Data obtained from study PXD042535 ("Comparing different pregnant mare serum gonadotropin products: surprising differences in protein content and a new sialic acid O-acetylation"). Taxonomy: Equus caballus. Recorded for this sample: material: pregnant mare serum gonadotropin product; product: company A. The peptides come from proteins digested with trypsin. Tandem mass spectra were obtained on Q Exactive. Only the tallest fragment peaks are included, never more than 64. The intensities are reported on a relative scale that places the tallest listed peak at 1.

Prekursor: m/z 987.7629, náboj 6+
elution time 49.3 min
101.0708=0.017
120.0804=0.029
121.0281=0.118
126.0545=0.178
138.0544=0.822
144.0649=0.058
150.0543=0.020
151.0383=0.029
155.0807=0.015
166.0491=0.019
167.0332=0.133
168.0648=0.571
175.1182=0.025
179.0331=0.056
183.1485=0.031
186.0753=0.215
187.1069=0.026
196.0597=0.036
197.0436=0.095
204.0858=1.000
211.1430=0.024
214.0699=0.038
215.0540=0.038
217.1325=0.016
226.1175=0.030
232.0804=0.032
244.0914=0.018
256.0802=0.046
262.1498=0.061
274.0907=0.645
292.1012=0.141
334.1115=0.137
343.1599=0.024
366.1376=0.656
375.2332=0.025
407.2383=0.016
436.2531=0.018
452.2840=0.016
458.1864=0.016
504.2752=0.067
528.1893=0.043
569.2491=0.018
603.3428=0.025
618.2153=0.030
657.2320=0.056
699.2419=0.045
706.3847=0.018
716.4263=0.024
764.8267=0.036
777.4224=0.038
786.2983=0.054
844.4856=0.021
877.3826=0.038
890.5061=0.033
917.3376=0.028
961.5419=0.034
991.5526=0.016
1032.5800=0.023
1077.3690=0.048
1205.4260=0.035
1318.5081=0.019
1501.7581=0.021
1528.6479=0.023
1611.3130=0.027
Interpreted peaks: -
Peptide: unassigned
Measured neutral mass: 5920.534 Da